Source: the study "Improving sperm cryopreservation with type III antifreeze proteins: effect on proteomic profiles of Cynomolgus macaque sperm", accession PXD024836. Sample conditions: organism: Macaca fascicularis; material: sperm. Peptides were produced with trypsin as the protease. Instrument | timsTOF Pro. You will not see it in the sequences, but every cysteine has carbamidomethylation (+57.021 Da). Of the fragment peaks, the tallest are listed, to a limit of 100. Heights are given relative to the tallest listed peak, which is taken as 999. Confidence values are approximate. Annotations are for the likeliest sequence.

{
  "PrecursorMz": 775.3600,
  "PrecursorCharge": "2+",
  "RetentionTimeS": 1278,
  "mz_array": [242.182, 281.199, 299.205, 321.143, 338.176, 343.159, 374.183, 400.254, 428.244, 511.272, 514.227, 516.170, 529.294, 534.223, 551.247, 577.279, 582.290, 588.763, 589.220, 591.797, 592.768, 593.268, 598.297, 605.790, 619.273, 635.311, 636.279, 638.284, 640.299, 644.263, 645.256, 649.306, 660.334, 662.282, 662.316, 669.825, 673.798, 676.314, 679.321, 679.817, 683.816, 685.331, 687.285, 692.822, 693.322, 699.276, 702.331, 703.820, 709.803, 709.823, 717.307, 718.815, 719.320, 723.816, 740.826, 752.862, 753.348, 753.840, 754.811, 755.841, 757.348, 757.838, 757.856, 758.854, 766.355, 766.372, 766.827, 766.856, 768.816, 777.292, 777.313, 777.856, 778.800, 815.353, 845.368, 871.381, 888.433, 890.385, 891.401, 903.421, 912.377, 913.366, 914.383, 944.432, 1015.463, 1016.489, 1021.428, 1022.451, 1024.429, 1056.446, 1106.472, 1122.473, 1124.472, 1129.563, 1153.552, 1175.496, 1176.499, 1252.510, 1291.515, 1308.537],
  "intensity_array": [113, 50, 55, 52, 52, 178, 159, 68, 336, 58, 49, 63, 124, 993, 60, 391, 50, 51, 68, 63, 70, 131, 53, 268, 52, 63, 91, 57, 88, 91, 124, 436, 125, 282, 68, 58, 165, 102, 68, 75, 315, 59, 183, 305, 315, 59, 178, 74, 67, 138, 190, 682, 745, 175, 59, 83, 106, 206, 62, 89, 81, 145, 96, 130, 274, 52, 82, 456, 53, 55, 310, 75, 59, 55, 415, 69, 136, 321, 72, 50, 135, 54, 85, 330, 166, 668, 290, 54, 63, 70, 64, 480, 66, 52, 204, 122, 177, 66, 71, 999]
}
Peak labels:
534.223	y5
662.282	y6 +Q
890.385	y8 +DL
1021.428	y9 +M
1122.473	y10 +T
1308.537	y12 +GE
718.815	y13 2+ +K
242.182	b2 +LK
299.205	b3 +G
428.244	b4 +E
529.294	b5 +T
660.334	b6 +M
888.433	b8 +DL
1016.489	b9 +Q
1153.552	b10 +H
577.279	b10 2+
605.790	b11 2+ +G
649.306	b12 2+ +S
692.822	b13 2+ +S
644.263	y6-H2O
645.256	y6-NH3
1291.515	y12-NH3
709.823	y13-H2O 2+
757.348	b7-H2O
640.299	b12-H2O 2+
683.816	b13-H2O 2+
766.355	parent-H2O 2+
766.856	parent-NH3 2+
693.322	b13 2+ isotope
719.320	y13 2+ isotope
Peptide candidates:
1. LKGETMDLQHGSSF, almost certain, 99%
Modifications: none; Molecular formula: C66H104N18O23S; Precursor error: -12.1 ppm; Intensity explained: 59%; Backbone bonds with an ion: 12 of 13; Precursor neutral mass: 1548.705 Da; Order not shown by the fragments: D7-L8